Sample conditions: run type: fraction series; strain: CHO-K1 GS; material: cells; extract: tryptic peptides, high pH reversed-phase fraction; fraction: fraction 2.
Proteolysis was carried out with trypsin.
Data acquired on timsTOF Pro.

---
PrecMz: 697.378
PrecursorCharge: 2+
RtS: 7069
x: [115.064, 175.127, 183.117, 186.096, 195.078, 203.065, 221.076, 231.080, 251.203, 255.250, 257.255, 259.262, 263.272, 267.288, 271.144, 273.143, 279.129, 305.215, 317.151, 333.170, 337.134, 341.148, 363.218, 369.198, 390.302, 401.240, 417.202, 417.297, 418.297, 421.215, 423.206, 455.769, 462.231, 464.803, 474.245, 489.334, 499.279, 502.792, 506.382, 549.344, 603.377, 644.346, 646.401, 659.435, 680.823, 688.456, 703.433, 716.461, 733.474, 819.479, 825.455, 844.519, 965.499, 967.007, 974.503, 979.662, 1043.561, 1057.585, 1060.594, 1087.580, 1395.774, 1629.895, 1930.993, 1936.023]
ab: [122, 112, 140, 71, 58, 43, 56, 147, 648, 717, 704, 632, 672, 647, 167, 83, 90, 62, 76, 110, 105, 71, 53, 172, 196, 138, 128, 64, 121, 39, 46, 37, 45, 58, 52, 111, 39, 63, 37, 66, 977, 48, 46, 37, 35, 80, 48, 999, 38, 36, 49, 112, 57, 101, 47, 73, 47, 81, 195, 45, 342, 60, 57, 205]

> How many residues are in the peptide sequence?
It has 10 residues.

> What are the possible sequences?
(+304.21)-IANLQTDLSD - very high

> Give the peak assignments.
- 221.076: y_2+
- 418.297: b_1+
- 489.334: b_2+
- 603.377: b_3+
- 716.461: b_4+
- 844.519: b_5+
- 1060.594: b_7+
- 203.065: y_2-H2O+
- 1043.561: b_7-NH3+
- 390.302: a_1+
- 305.215: intact tag

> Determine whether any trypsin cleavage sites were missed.
There are none.

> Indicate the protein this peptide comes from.
Filamin, alpha (Flna, A0A8C2LZW1), residues 64 to 73; it is shared, with other genes numbering 1.

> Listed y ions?
y2.